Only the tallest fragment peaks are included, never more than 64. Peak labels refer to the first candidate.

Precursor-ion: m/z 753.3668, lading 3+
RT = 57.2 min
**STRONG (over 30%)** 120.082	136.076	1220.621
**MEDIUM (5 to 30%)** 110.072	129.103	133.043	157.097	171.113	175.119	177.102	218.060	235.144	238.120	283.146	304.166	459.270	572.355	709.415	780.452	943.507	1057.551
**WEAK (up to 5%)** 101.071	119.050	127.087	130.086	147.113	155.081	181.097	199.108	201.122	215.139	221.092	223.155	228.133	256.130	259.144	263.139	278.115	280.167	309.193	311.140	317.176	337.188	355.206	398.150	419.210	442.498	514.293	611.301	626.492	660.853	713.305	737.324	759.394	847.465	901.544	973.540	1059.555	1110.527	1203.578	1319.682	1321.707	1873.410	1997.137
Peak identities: 175.119: y_1 | 459.270: y_4 | 572.355: y_5 | 709.415: y_6 | 355.206: y_6 2+ | 780.452: y_7 | 943.507: y_8 | 1057.551: y_9 | 1220.621: y_10 | 1319.682: y_11 | 759.394: y_13 2+ | 157.097: b_2 | 304.166: b_3 | 1203.578: y_10-NH3 | 129.103: a_2 | 127.087: GP-CO internal | 155.081: GP internal | 171.113: IG internal | 181.097: PT-H2O internal | 199.108: PT internal | 201.122: TV internal | 218.060: GC[Carbamidomethyl] internal | 221.092: YG internal | 228.133: NL internal | 235.144: VY-CO internal | 238.120: GPT-H2O internal | 256.130: GPT internal | 263.139: VY internal | 278.115: YN internal | 283.146: FY-CO internal | 311.140: FY internal | 110.072: imm. H | 120.082: imm. F | 133.043: imm. C(cam) | 136.076: imm. Y
Candidate peptides:
* VGFYGC[Carbamidomethyl]GPTVYNYAHIGNLR, almost certain, 99%
Molecular formula: C103H148N28O28S
Monoisotopic mass: 2257.0739 Da
Precursor mass error: +2.1 ppm
Explained intensity: 86%
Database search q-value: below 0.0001
Measured neutral mass: 2257.079 Da

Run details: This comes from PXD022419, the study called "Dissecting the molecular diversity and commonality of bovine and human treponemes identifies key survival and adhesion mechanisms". Experimental condition: material: cell pellet. Digestion: trypsin. Instrument: Q Exactive.